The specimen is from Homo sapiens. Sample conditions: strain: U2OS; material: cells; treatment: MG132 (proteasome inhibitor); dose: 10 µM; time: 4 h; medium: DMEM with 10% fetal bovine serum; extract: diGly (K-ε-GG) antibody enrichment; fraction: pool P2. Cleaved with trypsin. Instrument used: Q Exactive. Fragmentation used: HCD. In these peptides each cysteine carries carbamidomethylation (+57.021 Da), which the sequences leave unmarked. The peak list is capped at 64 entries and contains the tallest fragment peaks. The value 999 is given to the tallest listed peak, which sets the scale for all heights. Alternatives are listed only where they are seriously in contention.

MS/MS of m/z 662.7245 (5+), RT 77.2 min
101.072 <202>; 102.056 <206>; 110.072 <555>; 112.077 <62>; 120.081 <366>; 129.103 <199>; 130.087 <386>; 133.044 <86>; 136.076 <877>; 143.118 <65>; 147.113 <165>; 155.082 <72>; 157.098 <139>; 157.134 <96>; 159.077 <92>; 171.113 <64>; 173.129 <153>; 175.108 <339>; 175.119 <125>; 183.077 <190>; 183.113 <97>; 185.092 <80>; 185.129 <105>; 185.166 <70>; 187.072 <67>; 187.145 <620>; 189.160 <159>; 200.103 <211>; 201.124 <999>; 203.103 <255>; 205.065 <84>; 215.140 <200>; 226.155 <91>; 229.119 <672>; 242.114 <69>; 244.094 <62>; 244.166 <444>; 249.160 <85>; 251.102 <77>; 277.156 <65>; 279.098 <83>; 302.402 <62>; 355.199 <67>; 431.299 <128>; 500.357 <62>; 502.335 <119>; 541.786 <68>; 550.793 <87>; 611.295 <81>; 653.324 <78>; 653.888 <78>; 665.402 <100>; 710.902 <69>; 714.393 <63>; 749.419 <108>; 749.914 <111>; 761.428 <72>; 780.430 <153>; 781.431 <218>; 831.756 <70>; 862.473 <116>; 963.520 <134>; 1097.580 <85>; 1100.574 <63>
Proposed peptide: VEAQNEM(+15.99)GQHIHCYVAALAAHTTFLEQPK
Confidence in the match: strong
Other possibilities: none in contention
Modified residues: oxidation on M7
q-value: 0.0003
Observed mass: 3308.586 Da
Ion assignments: 201.124 [a2], 136.076 [immonium Y], 229.119 [b2], 110.072 [immonium H], 244.166 [y2], 130.087 [y1-NH3], 120.081 [immonium F], 175.108 [TT-CO internal], 203.103 [TT internal], 200.103 [AQ internal], 102.056 [immonium E], 101.072 [immonium Q], 129.103 [y1-H2O], 147.113 [y1], 963.520 [y8], 862.473 [y7], 185.129 [AL internal], 157.134 [AL-CO internal], 226.155 [y2-H2O], 550.793 [y9++], 133.044 [immonium C(cam)], 205.065 [M(+15.99)G internal], 185.092 [TT-H2O internal], 761.428 [y6], 541.786 [y9-H2O++], 355.199 [y3-NH3], 143.118 [VA-CO internal], 171.113 [VA internal], 1100.574 [y9], 244.094 [NE internal]